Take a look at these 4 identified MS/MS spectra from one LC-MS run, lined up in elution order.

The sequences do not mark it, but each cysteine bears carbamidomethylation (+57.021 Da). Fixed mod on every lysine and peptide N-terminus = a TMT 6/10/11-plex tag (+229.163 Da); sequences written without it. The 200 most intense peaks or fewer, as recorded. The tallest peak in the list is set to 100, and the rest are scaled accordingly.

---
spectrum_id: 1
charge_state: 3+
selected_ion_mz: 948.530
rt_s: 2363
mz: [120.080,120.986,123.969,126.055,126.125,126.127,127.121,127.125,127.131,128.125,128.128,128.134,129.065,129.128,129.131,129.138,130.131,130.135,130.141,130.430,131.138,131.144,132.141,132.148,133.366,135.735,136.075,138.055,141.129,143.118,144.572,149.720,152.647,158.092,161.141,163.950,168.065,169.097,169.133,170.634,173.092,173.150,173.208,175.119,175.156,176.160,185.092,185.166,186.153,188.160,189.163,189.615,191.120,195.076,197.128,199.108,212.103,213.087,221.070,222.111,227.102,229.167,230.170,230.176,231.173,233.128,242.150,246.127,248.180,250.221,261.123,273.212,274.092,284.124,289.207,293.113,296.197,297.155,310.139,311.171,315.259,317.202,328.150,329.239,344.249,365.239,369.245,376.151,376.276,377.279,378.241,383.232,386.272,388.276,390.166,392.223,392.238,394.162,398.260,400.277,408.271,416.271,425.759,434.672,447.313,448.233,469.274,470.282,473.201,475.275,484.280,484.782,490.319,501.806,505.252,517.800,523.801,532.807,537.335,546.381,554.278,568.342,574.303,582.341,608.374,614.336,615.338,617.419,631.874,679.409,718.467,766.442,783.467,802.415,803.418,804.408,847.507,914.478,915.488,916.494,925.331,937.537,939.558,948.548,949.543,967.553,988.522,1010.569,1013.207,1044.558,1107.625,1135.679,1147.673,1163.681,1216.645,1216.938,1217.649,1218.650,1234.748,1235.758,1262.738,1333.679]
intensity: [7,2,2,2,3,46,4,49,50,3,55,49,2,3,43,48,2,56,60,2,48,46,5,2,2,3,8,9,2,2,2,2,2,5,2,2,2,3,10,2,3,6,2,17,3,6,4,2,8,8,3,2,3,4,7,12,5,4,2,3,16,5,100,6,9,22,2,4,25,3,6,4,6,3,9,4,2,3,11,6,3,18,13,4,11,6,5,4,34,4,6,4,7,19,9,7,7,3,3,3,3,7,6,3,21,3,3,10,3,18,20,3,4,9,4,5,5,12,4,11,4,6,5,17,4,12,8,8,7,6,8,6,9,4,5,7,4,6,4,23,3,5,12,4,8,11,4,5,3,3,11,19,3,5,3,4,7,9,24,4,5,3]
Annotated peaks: [(376.276, "y1"), (447.313, "y2"), (546.381, "y3"), (617.419, "y4"), (718.467, "y5"), (847.507, "y6"), (1010.569, "y7"), (1107.625, "y8"), (386.272, "b1"), (783.467, "b6"), (392.238, "b6^2"), (967.553, "b8"), (484.280, "b8^2"), (532.807, "b9^2"), (1163.681, "b10"), (582.341, "b10^2"), (1262.738, "b11"), (631.874, "b11^2"), (537.335, "b3-NH3"), (608.374, "b4-NH3"), (679.409, "b5-NH3"), (766.442, "b6-NH3"), (383.232, "b6-H2O^2"), (475.275, "b8-H2O^2"), (523.801, "b9-H2O^2"), (939.558, "a8"), (1135.679, "a10"), (1234.748, "a11"), (242.150, "internal AVA"), (296.197, "internal PVV"), (310.139, "internal PET-H2O"), (311.171, "internal PAAA"), (328.150, "internal PET"), (376.151, "internal YET-H2O"), (390.166, "internal PYE"), (394.162, "internal YET"), (120.080, "F immonium"), (136.075, "Y immonium"), (230.170, "cleaved tag"), (126.125, "reporter ion"), (126.127, "reporter ion"), (127.121, "reporter ion"), (127.125, "reporter ion"), (127.131, "reporter ion"), (128.125, "reporter ion"), (128.128, "reporter ion"), (128.134, "reporter ion"), (129.128, "reporter ion"), (129.131, "reporter ion"), (129.138, "reporter ion"), (130.131, "reporter ion"), (130.135, "reporter ion"), (130.141, "reporter ion"), (131.138, "reporter ion"), (131.144, "reporter ion"), (132.141, "reporter ion 13C"), (132.148, "reporter ion 13C"), (231.173, "cleaved tag 13C"), (377.279, "y1 13C"), (484.782, "b8^2 13C"), (1235.758, "a11 13C")]
ID: RPAAASPSPVVPETFPYETAVAK
Confidence: very high, 99%
Calculated monoisotopic mass: 2842.5635 Da
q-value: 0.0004
Species: Rattus norvegicus
Apparently also in the isolation window: SVM[+15.9949]DATQIAGLNCLR, 2+, precursor 947.49. Ions: y1 175.119, b2 416.271, y3 448.233, y7 803.418, y9 1044.558, y11 1216.645

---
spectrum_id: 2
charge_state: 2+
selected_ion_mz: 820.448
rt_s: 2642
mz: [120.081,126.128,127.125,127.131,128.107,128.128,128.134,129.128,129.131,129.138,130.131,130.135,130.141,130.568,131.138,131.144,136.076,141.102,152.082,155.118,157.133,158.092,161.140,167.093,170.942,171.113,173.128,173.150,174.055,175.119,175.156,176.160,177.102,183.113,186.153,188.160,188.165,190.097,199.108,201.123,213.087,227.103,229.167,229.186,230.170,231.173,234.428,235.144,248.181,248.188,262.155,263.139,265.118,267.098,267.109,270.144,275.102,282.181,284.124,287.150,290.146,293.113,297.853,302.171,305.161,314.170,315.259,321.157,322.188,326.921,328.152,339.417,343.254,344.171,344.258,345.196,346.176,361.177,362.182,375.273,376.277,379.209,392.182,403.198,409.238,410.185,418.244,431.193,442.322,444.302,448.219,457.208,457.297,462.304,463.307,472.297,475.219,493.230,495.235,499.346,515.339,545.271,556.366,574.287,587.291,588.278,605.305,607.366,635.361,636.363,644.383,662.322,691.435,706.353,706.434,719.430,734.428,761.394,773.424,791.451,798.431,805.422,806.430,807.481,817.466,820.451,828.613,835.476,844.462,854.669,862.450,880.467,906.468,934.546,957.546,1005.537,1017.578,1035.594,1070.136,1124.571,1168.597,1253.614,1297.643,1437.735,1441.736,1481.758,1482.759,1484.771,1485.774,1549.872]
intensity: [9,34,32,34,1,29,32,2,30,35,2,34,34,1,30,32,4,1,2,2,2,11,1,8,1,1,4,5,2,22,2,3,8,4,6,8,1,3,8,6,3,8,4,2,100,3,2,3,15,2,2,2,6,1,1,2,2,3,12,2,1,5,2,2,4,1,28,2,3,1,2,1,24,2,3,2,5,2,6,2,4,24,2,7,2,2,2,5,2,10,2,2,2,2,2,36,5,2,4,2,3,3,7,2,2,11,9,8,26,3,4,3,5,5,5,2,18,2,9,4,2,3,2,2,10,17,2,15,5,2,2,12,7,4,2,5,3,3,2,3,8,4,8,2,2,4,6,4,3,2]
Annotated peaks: [(175.119, "y1"), (322.188, "y2"), (379.209, "y3"), (605.305, "y5"), (706.353, "y6"), (805.422, "y7"), (906.468, "y8"), (1005.537, "y9"), (1168.597, "y10"), (1297.643, "y11"), (343.254, "b1"), (472.297, "b2"), (635.361, "b3"), (734.428, "b4"), (835.476, "b5"), (934.546, "b6"), (1035.594, "b7"), (158.092, "y1-NH3"), (305.161, "y2-NH3"), (362.182, "y3-NH3"), (587.291, "y5-H2O"), (588.278, "y5-NH3"), (817.466, "b5-H2O"), (1017.578, "b7-H2O"), (315.259, "a1"), (444.302, "a2"), (607.366, "a3"), (706.434, "a4"), (807.481, "a5"), (820.451, "p^2"), (171.113, "internal TP-CO"), (173.128, "internal VT-CO"), (183.113, "internal VT-H2O"), (199.108, "internal TP"), (201.123, "internal VT"), (227.103, "internal PE"), (235.144, "internal YV-CO"), (263.139, "internal YV"), (265.118, "internal EY-CO"), (275.102, "internal EY-H2O"), (284.124, "internal PEG"), (293.113, "internal EY"), (302.171, "internal TVT"), (328.152, "internal TPE"), (392.182, "internal EYV"), (431.193, "internal PEGF"), (493.230, "internal EYVT"), (120.081, "F immonium"), (136.076, "Y immonium"), (230.170, "cleaved tag"), (126.128, "reporter ion"), (127.125, "reporter ion"), (127.131, "reporter ion"), (128.128, "reporter ion"), (128.134, "reporter ion"), (129.128, "reporter ion"), (129.131, "reporter ion"), (129.138, "reporter ion"), (130.131, "reporter ion"), (130.135, "reporter ion"), (130.141, "reporter ion"), (131.138, "reporter ion"), (131.144, "reporter ion"), (231.173, "cleaved tag 13C"), (344.258, "b1 13C"), (636.363, "b3 13C"), (806.430, "y7 13C")]
ID: IEYVTVTPEGFR
Confidence: very high, 99%
Calculated monoisotopic mass: 1638.8820 Da
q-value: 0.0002
Species: Rattus norvegicus

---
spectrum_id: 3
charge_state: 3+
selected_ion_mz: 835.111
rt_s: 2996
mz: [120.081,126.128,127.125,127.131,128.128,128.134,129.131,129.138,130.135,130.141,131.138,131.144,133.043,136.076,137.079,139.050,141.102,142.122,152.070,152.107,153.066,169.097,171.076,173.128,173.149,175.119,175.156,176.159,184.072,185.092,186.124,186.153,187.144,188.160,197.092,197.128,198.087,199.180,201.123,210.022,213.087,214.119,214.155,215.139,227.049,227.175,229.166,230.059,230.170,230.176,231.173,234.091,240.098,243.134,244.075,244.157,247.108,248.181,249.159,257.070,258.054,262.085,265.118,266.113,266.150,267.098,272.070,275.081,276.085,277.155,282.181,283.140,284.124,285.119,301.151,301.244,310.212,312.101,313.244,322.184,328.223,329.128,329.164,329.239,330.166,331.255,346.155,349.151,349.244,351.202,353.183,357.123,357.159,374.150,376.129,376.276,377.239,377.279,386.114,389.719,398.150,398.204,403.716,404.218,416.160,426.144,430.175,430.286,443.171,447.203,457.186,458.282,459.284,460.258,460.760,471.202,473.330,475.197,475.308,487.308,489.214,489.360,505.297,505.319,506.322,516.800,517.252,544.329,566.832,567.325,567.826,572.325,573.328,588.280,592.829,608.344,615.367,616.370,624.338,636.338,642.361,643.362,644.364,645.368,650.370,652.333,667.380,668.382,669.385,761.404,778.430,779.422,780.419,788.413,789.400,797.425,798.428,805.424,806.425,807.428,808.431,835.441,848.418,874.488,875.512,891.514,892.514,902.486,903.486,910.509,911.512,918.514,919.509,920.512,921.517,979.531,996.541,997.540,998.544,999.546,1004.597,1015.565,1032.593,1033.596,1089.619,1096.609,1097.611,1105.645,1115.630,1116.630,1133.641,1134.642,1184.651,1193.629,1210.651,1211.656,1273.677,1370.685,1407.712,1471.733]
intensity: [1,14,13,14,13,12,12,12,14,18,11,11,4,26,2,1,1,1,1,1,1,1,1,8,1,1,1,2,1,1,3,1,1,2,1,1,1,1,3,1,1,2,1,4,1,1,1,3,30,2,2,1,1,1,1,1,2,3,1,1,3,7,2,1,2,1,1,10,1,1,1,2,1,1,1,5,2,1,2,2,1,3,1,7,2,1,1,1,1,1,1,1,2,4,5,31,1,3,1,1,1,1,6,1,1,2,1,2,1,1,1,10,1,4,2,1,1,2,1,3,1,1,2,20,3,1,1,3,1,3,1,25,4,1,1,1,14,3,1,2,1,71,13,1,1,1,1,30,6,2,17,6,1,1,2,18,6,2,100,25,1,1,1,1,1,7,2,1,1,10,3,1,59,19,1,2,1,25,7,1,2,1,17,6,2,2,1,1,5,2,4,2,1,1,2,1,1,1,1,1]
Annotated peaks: [(376.276, "y1"), (505.319, "y2"), (668.382, "y3"), (797.425, "y4"), (910.509, "y5"), (997.540, "y6"), (1096.609, "y7"), (1210.651, "y8"), (1370.685, "y9"), (1471.733, "y10"), (329.239, "b1"), (458.282, "b2"), (572.325, "b3"), (643.362, "b4"), (806.425, "b5"), (919.509, "b6"), (1032.593, "b7"), (1133.641, "b8"), (1407.712, "b10"), (487.308, "y2-H2O"), (244.157, "y2-H2O^2"), (650.370, "y3-H2O"), (979.531, "y6-H2O"), (1193.629, "y8-NH3"), (788.413, "b5-H2O"), (789.400, "b5-NH3"), (902.486, "b6-NH3"), (1015.565, "b7-NH3"), (1115.630, "b8-H2O"), (301.244, "a1"), (430.286, "a2"), (544.329, "a3"), (615.367, "a4"), (778.430, "a5"), (891.514, "a6"), (1004.597, "a7"), (1105.645, "a8"), (173.128, "internal SL-CO"), (186.124, "internal NV-CO"), (187.144, "internal LT-CO"), (197.128, "internal LT-H2O"), (199.180, "internal IL-CO"), (201.123, "internal SL"), (214.119, "internal NV"), (215.139, "internal LT"), (227.175, "internal IL"), (234.091, "internal TC-CO"), (243.134, "internal LE"), (244.075, "internal TC-H2O"), (249.159, "internal YI-CO"), (262.085, "internal TC"), (275.081, "internal CN"), (277.155, "internal YI"), (283.140, "internal NVS-H2O"), (301.151, "internal NVS"), (310.212, "internal ILT-H2O"), (328.223, "internal ILT"), (330.166, "internal SLE"), (349.151, "internal NAY"), (374.150, "internal CNV"), (376.129, "internal TCN"), (475.197, "internal TCNV"), (489.214, "internal LTCN"), (133.043, "C(cam) immonium"), (136.076, "Y immonium"), (230.170, "cleaved tag"), (126.128, "reporter ion"), (127.125, "reporter ion"), (127.131, "reporter ion"), (128.128, "reporter ion"), (128.134, "reporter ion"), (129.131, "reporter ion"), (129.138, "reporter ion"), (130.135, "reporter ion"), (130.141, "reporter ion"), (131.138, "reporter ion"), (131.144, "reporter ion"), (137.079, "Y immonium 13C"), (231.173, "cleaved tag 13C"), (276.085, "internal CN 13C"), (377.279, "y1 13C"), (459.284, "b2 13C"), (506.322, "y2 13C"), (573.328, "b3 13C"), (616.370, "a4 13C"), (644.364, "b4 13C"), (645.368, "b4 13C2"), (669.385, "y3 13C"), (798.428, "y4 13C"), (807.428, "b5 13C"), (808.431, "b5 13C2"), (892.514, "a6 13C"), (903.486, "b6-NH3 13C"), (911.512, "y5 13C"), (920.512, "b6 13C"), (921.517, "b6 13C2"), (998.544, "y6 13C"), (999.546, "y6 13C2"), (1033.596, "b7 13C"), (1097.611, "y7 13C"), (1116.630, "b8-H2O 13C"), (1134.642, "b8 13C"), (1211.656, "y8 13C")]
ID: VENAYILTCNVSLEYEK
Confidence: very high, 99%
Calculated monoisotopic mass: 2502.3082 Da
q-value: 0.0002
Species: Rattus norvegicus

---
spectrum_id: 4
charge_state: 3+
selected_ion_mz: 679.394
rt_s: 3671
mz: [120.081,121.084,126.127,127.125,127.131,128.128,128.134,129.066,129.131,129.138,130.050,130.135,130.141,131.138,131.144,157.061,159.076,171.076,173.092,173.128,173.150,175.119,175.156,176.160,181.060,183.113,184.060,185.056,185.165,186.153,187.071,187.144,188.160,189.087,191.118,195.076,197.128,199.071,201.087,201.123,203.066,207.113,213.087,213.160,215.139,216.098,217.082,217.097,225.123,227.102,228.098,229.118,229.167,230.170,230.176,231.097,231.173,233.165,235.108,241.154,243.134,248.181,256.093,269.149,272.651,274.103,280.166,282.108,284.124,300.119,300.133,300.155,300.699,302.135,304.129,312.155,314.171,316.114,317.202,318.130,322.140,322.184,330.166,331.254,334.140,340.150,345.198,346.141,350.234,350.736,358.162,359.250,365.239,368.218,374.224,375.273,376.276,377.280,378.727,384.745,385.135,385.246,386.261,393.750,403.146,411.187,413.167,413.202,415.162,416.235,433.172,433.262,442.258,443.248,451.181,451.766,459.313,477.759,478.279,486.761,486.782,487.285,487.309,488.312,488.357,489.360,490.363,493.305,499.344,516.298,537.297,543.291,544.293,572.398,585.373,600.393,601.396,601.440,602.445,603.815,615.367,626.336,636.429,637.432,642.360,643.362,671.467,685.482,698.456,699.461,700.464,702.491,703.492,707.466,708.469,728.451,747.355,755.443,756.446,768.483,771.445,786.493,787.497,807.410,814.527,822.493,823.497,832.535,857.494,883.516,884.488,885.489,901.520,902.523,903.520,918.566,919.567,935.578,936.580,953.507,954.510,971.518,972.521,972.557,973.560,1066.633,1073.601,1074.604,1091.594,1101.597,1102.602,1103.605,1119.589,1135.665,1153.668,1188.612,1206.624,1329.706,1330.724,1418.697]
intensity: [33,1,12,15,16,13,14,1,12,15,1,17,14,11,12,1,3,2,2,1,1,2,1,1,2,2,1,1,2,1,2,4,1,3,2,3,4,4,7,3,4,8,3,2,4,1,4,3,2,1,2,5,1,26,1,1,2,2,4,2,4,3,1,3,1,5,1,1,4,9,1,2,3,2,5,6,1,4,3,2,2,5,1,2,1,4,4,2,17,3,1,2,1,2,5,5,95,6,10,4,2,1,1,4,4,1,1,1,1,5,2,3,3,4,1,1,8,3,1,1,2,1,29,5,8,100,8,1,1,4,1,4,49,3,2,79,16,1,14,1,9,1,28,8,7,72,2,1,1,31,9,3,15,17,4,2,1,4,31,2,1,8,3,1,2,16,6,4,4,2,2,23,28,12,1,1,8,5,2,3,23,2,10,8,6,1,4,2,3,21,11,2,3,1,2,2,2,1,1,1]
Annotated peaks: [(376.276, "y1"), (489.360, "y2"), (636.429, "y3"), (707.466, "y4"), (822.493, "y5"), (935.578, "y6"), (1135.665, "y8"), (317.202, "b1"), (374.224, "b2"), (487.309, "b3"), (600.393, "b4"), (699.461, "b5"), (786.493, "b6"), (901.520, "b7"), (972.557, "b8"), (1101.597, "b9"), (1329.706, "b11"), (359.250, "y1-NH3"), (768.483, "b6-H2O"), (883.516, "b7-H2O"), (459.313, "a3"), (572.398, "a4"), (671.467, "a5"), (1073.601, "a9"), (159.076, "internal DA-CO"), (173.092, "internal AE-CO"), (185.056, "internal SD-H2O"), (185.165, "internal LV-CO"), (187.071, "internal DA"), (201.087, "internal AE"), (201.123, "internal LD-CO"), (203.066, "internal SD"), (213.160, "internal LV"), (215.139, "internal EL-CO"), (225.123, "internal EL-H2O"), (229.118, "internal LD"), (243.134, "internal EL"), (256.093, "internal SDA-H2O"), (274.103, "internal SDA"), (284.124, "internal VSD-H2O"), (300.155, "internal LDA"), (302.135, "internal VSD"), (314.171, "internal AEL"), (316.114, "internal DAE"), (334.140, "internal DAF"), (340.150, "internal ELD-H2O"), (358.162, "internal ELD"), (403.146, "internal SDAE"), (120.081, "F immonium"), (230.170, "cleaved tag"), (126.127, "reporter ion"), (127.125, "reporter ion"), (127.131, "reporter ion"), (128.128, "reporter ion"), (128.134, "reporter ion"), (129.131, "reporter ion"), (129.138, "reporter ion"), (130.135, "reporter ion"), (130.141, "reporter ion"), (131.138, "reporter ion"), (131.144, "reporter ion"), (121.084, "F immonium 13C"), (231.173, "cleaved tag 13C"), (377.280, "y1 13C"), (488.312, "b3 13C"), (490.363, "y2 13C"), (601.396, "b4 13C"), (637.432, "y3 13C"), (700.464, "b5 13C"), (708.469, "y4 13C"), (787.497, "b6 13C"), (823.497, "y5 13C"), (902.523, "b7 13C"), (903.520, "b7 13C2"), (936.580, "y6 13C"), (973.560, "b8 13C"), (1074.604, "a9 13C"), (1102.602, "b9 13C"), (1103.605, "b9 13C2")]
ID: SGILVSDAELDAFLK
Confidence: very high, 99%
Calculated monoisotopic mass: 2035.1607 Da
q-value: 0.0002
Species: Rattus norvegicus
Apparently also in the isolation window: DAQVLESFSETLLK, 3+, precursor 680.05. Ions: b2 416.235, b3 544.293, y3 602.445, b4 643.362, y4 703.492, b5 756.446, y5 832.535, b6 885.489, y6 919.567, b7 972.521, y7 1066.633, b8 1119.589, y8 1153.668, b9 1206.624

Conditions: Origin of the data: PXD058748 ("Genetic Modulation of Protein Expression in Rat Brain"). This sample is of Rattus norvegicus origin. Conditions of this sample: material: whole brain. For digestion, trypsin was used. Setup: Orbitrap Fusion, HCD.